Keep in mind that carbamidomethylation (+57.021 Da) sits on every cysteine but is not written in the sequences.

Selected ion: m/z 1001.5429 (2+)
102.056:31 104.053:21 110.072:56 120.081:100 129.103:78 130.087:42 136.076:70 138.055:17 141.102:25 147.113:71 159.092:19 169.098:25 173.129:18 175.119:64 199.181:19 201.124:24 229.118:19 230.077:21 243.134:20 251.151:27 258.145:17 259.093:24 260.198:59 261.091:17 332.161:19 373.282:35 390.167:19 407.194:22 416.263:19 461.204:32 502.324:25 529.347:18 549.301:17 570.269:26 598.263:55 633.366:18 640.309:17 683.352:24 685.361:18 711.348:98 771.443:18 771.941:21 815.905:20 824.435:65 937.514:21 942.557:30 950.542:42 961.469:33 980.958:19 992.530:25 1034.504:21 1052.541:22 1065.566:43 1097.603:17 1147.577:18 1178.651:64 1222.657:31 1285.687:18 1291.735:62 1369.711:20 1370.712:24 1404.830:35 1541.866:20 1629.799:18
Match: APYEHLIIDGLFMEILK 99%
Modified residues: none; Chemical formula: C95H148N20O25S; Theoretical neutral mass: 2001.0645 Da; Matched intensity: 78%; Backbone bonds with an ion: 14 of 16; From protein: E3 SUMO-protein ligase PIAS1 (PIAS1, O75925); Species: Homo sapiens; Precursor neutral mass: 2001.071 Da; Residues whose order the peaks leave open: A1-P2, G10-L11
Marked peaks: imm(F) at 120.081, b6 at 711.348, y1-H2O at 129.103, y1 at 147.113, imm(Y) at 136.076, b7 at 824.435, y10 at 1178.651, y11 at 1291.735, y2 at 260.198, imm(H) at 110.072, b5 at 598.263, y9 at 1065.566, y8 at 950.542, y1-NH3 at 130.087, y3 at 373.282, y12 at 1404.830, b4 at 461.204, imm(E) at 102.056, b11 at 1222.657, int. HL at 251.151, a5 at 570.269, y4 at 502.324, b2 at 169.098, a2 at 141.102, precursor-H2O(2+) at 992.530, a6 at 683.352, b12 iso1 at 1370.712, int. ID-CO at 201.124, b9 at 1052.541, imm(M) at 104.053, b8 at 937.514, y13(2+) iso1 at 771.941, b12 at 1369.711, int. EI at 243.134, y13 at 1541.866, int. ID at 229.118, int. PYE at 390.167, b3 at 332.161, b12(2+) at 685.361, y5 at 633.366, y13(2+) at 771.443, b14 at 1629.799, int. PYEHL at 640.309, int. ME at 261.091

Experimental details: Organism of origin: Homo sapiens. Recorded for this sample: material: bladder tissue; method: LC-MS/MS, Q Exactive HF. The peptides result from digestion with trypsin. Fragmentation by HCD.